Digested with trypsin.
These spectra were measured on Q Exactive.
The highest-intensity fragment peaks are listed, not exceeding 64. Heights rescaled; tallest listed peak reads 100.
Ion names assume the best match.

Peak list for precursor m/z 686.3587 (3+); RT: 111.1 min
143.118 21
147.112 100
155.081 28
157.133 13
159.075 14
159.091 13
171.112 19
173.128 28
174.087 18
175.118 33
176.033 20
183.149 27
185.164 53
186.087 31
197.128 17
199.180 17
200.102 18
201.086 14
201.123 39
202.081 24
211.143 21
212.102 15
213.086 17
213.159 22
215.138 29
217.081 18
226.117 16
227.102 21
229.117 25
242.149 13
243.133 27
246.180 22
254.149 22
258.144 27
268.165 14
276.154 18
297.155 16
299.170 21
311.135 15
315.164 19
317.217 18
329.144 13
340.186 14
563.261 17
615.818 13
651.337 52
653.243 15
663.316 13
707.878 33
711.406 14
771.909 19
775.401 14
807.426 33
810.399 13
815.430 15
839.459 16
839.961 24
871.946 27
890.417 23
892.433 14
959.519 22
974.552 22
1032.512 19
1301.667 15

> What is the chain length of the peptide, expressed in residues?
19 amino acid residues.

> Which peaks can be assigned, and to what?
147.11 = y(1) +K | 246.18 = y(2) +V | 317.22 = y(3) +A | 615.82 = y(11)^2 | 1301.67 = y(12) +A | 651.34 = y(12)^2 | 707.88 = y(13)^2 +I | 771.91 = y(14)^2 +Q | 807.43 = y(15)^2 +A | 871.95 = y(16)^2 +E | 202.08 = b(2) +NS | 315.16 = b(3) +L | 297.16 = b(3)-H2O | 810.40 = b(8)-NH3 | 174.09 = a(2) | 311.14 = int(EAQ-H2O) | 329.14 = int(EAQ)

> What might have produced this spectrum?
NSLEAQIAEAEERGEIAVK (90%)

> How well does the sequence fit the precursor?
Computed m/z 686.3552, giving +5.2 ppm error.

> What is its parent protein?
Keratin, type II cytoskeletal 8-like (LOC115583920, A0A671XHD7), residues 398 to 416.

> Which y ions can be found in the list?
y1, y2, y3, y11, y12, y13, y14, y15 and y16.